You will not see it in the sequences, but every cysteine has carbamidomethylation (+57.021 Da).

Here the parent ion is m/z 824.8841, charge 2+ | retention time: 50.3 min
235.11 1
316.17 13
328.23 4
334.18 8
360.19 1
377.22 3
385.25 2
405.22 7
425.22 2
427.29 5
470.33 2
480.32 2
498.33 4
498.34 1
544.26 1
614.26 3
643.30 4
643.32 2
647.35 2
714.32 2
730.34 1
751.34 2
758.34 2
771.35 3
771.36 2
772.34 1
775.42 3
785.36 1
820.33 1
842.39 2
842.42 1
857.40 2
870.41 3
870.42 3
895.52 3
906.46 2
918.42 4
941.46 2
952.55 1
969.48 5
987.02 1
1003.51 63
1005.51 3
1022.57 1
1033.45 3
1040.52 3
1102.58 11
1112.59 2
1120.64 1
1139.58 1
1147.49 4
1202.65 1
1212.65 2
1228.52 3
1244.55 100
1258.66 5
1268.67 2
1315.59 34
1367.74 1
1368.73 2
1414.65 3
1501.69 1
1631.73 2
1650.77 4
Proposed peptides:
#1 FSVAPNDFQSMMFK (confident, 99%)
PTMs: none; Molecular formula: C75H109N17O21S2; Error: +6.7 ppm; Bond coverage: 10 of 13; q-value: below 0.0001; Neutral mass: 1647.754 Da; Order not shown by the fragments: S10-M11, M12-K14
Annotated peaks:
235.11 1 b2
316.17 13 b3-H2O
328.23 4 unknown
334.18 8 b3
360.19 1 unknown
377.22 3 a4
385.25 2 unknown
405.22 7 b4
425.22 2 y3
427.29 5 unknown
470.33 2 unknown
480.32 2 unknown
498.33 4 unknown
498.34 1 unknown
544.26 1 unknown
614.26 3 y10-NH3^2
643.30 4 y5
643.32 2 unknown
647.35 2 unknown
714.32 2 unknown
730.34 1 unknown
751.34 2 y13^2
758.34 2 unknown
771.35 3 y6
771.36 2 unknown
772.34 1 unknown
775.42 3 unknown
785.36 1 unknown
820.33 1 unknown
842.39 2 unknown
842.42 1 unknown
857.40 2 unknown
870.41 3 unknown
870.42 3 unknown
895.52 3 unknown
906.46 2 unknown
918.42 4 y7
941.46 2 unknown
952.55 1 unknown
969.48 5 unknown
987.02 1 unknown
1003.51 63 unknown
1005.51 3 unknown
1022.57 1 unknown
1033.45 3 y8
1040.52 3 unknown
1102.58 11 unknown
1112.59 2 unknown
1120.64 1 unknown
1139.58 1 unknown
1147.49 4 y9
1202.65 1 unknown
1212.65 2 unknown
1228.52 3 unknown
1244.55 100 y10
1258.66 5 unknown
1268.67 2 unknown
1315.59 34 y11
1367.74 1 unknown
1368.73 2 unknown
1414.65 3 y12
1501.69 1 y13
1631.73 2 unknown
1650.77 4 unknown
Further peaks fit a co-eluting peptide: TLIVAPQTAGCVGVVPMQCLQVK (3+, m/z 823.76): b3 328.23, b4 427.29, b5 498.33, y5 647.35, y6 775.42, b9 895.52, y7 906.46, b10 952.55, y8 1003.51, y9 1102.58, y11 1258.66, b13 1268.67, b14 1367.74

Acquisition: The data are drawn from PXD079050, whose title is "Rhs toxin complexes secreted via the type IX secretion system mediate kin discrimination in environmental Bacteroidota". The biological material was derived from Chryseobacterium nematophagum. Overnight culture supernatants were filtered and proteins precipitated with TCA, then digested with trypsin by FASP. Peptides were run by nanoLC on a C18 Aurora column coupled to a timsTOF HT in DDA-PASEF mode. Experimental condition: material: culture supernatant (secreted proteins); genotype: wild type; time: overnight culture; extract: TCA precipitation. For digestion, trypsin was used. Acquisition instrument: timsTOF HT.